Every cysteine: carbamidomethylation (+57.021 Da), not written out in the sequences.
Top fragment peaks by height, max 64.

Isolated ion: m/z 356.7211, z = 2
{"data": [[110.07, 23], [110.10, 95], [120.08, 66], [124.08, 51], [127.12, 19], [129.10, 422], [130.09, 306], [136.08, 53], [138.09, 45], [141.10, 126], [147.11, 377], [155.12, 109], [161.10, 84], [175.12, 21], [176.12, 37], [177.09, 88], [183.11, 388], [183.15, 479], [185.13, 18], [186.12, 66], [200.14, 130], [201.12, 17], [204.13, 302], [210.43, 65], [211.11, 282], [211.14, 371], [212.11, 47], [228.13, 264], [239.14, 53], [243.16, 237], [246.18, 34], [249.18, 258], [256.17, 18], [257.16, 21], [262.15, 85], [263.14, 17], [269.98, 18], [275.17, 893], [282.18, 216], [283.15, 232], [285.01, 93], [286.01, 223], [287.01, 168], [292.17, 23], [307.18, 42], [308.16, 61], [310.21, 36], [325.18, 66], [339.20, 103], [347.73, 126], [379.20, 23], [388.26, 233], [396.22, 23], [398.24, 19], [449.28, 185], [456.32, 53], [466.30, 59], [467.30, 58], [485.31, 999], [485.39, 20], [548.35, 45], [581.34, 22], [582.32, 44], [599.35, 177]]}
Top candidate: INPIAGK, near certain, 99%
Chemical formula: C32H57N9O9
Precursor mass error: -0.4 ppm
Share of listed intensity explained: 66%
Bond coverage: 6 of 6
Source protein: DegV family protein (CD630_26140, Q182U8)
Protein positions: 174-180
Species: Clostridioides difficile
Order not fixed by the main ion series: none
Peaks accounted for: y1-18 = 129.10, y1-17 = 130.09, y1 = 147.11, int(PI-28) = 183.15, int(IA) = 185.13, y2-18 = 186.12, a2 = 200.14, y2 = 204.13, b2-17 = 211.11, int(PI) = 211.14, b2 = 228.13, y5(2+) = 243.16, y3-18 = 257.16, y3 = 275.17, int(PIA) = 282.18, b3-18 = 307.18, b3-17 = 308.16, b3 = 325.18, int(PIAG) = 339.20, y4 = 388.26, int(NPIA) = 396.22, y5 = 485.31, y6-17 = 582.32, y6 = 599.35

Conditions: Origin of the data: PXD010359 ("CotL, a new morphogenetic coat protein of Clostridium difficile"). Species: Clostridioides difficile 630. Experimental condition: strain: 630; material: spores; extract: total spore proteins, urea 8 M. The protease used was trypsin. Instrument: Q Exactive HF (fragmentation by HCD).